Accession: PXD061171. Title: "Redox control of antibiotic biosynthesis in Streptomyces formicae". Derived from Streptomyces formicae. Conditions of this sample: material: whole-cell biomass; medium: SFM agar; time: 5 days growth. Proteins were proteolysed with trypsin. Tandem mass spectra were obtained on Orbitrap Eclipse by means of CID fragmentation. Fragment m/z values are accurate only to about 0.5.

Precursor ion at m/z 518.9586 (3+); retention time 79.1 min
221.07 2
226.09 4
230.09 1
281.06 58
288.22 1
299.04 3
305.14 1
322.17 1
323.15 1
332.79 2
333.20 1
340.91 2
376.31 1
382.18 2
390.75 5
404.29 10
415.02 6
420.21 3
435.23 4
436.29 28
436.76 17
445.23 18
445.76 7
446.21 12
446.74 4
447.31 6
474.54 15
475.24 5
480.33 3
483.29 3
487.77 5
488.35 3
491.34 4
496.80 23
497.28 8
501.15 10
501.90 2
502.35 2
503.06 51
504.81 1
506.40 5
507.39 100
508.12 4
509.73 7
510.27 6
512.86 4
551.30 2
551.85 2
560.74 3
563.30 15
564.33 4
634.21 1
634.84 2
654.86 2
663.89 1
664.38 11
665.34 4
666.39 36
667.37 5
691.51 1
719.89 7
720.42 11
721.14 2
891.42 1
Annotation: b(1) = 404.29, y(3) = 435.23, y(8)-H2O^2+ = 436.29, y(8)^2+ = 445.23, b(6)-H2O^2+ = 487.77, b(6)^2+ = 496.80, y(9)^2+ = 503.06, y(4) = 506.40, y(5) = 563.30, y(5) M+1 = 564.33, y(6) = 664.38, y(6) M+1 = 665.34, b(3) = 666.39, b(3) M+1 = 667.37
Possible sequences:
1) [+304.2071]-VFDPQTGAFLR	99%
Share of listed intensity explained: 38%; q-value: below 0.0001; Protein match: Putative secreted protein (KY5_2989, A0A291Q938); Protein positions: 197-207; Taxon: Streptomyces formicae; Observed mass: 1553.854 Da; Residues whose order the peaks leave open: P4-Q5, F9-R11